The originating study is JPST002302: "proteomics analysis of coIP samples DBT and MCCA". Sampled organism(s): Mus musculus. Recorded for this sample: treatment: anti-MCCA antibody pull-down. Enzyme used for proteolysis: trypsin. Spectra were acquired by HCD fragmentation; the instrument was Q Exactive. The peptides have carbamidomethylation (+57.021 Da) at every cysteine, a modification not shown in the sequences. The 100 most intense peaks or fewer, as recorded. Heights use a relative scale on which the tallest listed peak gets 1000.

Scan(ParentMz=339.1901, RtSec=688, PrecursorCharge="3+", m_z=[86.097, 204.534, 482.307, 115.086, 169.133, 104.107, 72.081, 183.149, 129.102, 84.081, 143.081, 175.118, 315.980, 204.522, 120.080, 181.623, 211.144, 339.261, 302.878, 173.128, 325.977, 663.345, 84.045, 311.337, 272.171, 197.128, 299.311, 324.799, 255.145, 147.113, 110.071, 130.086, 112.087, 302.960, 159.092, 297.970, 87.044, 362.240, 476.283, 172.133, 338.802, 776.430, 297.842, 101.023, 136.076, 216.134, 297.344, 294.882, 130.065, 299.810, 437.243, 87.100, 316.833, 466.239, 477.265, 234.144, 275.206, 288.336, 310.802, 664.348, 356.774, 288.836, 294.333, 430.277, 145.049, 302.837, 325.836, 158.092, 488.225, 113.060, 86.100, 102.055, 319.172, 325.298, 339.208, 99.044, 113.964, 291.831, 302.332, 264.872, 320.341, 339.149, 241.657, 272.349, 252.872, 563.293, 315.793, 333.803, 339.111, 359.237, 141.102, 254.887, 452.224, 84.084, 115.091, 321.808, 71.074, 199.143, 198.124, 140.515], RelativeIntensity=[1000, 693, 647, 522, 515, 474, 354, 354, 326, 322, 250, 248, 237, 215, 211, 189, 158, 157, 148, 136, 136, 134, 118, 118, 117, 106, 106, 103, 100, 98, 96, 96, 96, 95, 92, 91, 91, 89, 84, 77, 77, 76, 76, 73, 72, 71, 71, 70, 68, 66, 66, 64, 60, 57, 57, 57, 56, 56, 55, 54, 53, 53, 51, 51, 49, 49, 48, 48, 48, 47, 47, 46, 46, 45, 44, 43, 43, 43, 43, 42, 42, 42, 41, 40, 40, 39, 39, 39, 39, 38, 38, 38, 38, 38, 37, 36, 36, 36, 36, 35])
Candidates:
1. AAPLWDSKK - near certain, 99%
Formula: C47H74N12O13
Theoretical neutral mass: 1014.5498 Da
Cleavages seen: 7 of 8
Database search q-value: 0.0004
Observed mass: 1014.548 Da
Order not shown by the fragments: none
Explained peaks: 86.097 (Imm-L/I) | 115.086 (a2) | 129.102 (y1-18) | 84.081 (Imm-K-17) | 143.081 (b2) | 181.623 (y3^2) | 663.345 (y5) | 147.113 (y1) | 130.086 (y1-17) | 159.092 (Imm-W) | 362.240 (y3) | 776.430 (y6) | 437.243 (y7^2) | 87.100 (Imm-L/I M+1) | 477.265 (y4) | 275.206 (y2) | 664.348 (y5 M+1) | 291.831 (y7^3)